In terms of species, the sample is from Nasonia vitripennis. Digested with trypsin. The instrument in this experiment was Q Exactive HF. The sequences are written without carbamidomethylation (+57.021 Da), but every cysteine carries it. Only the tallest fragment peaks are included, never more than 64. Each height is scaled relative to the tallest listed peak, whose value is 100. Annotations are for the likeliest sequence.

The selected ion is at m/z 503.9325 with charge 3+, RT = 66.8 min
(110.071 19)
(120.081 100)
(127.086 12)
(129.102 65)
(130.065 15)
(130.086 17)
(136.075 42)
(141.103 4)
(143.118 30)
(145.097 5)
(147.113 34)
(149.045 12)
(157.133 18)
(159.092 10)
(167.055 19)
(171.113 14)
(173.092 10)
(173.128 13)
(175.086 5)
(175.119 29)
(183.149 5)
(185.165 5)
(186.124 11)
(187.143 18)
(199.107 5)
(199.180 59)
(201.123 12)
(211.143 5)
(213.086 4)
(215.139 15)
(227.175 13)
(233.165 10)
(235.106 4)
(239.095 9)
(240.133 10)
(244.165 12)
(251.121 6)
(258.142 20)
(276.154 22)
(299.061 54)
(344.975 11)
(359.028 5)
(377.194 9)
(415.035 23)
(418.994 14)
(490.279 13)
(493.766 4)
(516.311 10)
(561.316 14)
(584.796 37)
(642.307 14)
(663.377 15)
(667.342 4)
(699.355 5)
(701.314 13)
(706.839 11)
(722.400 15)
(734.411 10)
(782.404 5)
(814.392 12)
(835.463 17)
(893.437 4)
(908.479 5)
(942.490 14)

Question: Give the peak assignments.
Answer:
147.11	y1 +K
276.15	y2 +E
701.31	y5 +FYD
814.39	y6 +I
942.49	y7 +K
584.80	y9^2+ +PE
642.31	y10^2+ +D
227.18	b2 +II
129.10	y1-H2O
130.09	y1-NH3
258.14	y2-H2O
199.18	a2
120.08	imm. F
136.08	imm. Y

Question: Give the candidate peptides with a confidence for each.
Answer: IIDPEKIFYDEK
Probability correct: 0.99
Lower-ranked matches: none

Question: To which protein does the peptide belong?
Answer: N-acetylglucosamine-6-phosphate deacetylase (A0A7M7Q8L4), residues 35 to 46.